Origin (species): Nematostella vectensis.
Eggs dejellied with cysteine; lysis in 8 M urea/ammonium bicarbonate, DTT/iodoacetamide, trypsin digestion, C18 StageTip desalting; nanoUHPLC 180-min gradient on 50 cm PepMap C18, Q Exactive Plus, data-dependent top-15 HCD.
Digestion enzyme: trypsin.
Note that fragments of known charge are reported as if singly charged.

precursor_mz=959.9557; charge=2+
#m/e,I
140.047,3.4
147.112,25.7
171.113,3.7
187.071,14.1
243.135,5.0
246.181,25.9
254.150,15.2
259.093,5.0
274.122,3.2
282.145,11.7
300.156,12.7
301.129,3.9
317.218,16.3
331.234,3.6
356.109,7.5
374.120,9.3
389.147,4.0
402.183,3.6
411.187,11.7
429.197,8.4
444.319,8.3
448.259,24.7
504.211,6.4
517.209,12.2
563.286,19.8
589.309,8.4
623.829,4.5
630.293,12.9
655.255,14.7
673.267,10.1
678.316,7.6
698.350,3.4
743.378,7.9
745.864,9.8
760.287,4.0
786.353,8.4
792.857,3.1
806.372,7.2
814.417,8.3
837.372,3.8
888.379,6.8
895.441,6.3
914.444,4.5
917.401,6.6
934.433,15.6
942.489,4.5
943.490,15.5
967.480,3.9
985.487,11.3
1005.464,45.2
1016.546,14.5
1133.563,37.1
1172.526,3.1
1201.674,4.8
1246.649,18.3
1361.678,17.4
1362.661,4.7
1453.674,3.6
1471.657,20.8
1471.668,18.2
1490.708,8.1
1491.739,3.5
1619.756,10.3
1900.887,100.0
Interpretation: EGIEEDLKAQQDDMAVK
ID confidence: confident
Calculated mass: 1917.8990 Da; Precursor error: -1.1 ppm; Intensity explained: 62%; Backbone bonds with an ion: 16 of 16; Source protein: BRO1 domain-containing protein (NEMVEDRAFT_v1g181204, A7RRP2); Residues: 568-584; Taxon: Nematostella vectensis; Observed mass: 1917.897 Da; Stretches of unproven order: none
Marked peaks: y1 (147.112); y2 (246.181); y3 (317.218); y4 (448.259); y5 (563.286); y6 (678.316); y7 (806.372); y8 (934.433); y9 (1005.464); y10 (1133.563); y11 (1246.649); y11^2+ (623.829); y12 (1361.678); y13 (1490.708); y13^2+ (745.864); y14 (1619.756); y16^2+ (895.441); b2 (187.071); b3 (300.156); b4 (429.197); b6 (673.267); b7 (786.353); b8 (914.444); b9 (985.487); b13 (1471.657); b15^2+ (837.372); y8-NH3 (917.401); b3-H2O (282.145); b4-H2O (411.187); b6-H2O (655.255); b9-H2O (967.480); b14-H2O^2+ (792.857); internal-GI (171.113); internal-IE (243.135); internal-EE (259.093); internal-EED-H2O (356.109); internal-EED (374.120)